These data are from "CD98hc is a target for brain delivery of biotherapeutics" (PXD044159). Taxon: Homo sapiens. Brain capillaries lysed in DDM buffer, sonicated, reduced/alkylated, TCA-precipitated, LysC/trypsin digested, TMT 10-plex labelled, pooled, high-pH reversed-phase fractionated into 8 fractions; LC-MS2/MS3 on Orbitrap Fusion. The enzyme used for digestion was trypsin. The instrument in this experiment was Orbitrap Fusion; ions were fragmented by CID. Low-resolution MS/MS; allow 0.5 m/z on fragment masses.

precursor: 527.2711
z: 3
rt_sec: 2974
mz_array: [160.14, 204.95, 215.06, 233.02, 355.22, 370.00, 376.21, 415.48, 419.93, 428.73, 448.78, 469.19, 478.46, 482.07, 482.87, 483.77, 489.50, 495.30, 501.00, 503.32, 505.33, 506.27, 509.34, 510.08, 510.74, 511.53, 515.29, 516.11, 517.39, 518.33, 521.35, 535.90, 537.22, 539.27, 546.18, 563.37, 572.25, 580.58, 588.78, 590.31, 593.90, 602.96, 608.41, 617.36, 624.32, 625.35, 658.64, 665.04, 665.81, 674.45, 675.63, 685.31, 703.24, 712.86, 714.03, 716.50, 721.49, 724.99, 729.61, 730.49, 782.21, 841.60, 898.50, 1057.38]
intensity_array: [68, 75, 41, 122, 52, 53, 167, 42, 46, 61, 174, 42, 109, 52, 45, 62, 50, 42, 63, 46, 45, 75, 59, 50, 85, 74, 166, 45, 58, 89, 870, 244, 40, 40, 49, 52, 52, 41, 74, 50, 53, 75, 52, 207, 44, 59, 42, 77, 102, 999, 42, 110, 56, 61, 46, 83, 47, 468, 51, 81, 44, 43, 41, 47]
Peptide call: MTNYDVEHTIK(tmt), high
Modifications: a TMT 6/10/11-plex tag on K11
Organism: Homo sapiens
Neutral mass: 1578.791 Da
Order taken from the database: E7-H8
Assigned peaks:
b2-H2O	215.06
b2	233.02
y1	376.21
y5 2+	428.73
y6 2+	478.46
y2	489.50
b4	510.08
precursor-H2O 3+	521.35
y7 2+	535.90
b9 2+	546.18
y3	590.31
b10 2+	602.96
y8 2+	617.36
b5	625.35
y9-NH3 2+ or y9-H2O 2+	665.81
y9 2+	674.45
y10 2+	724.99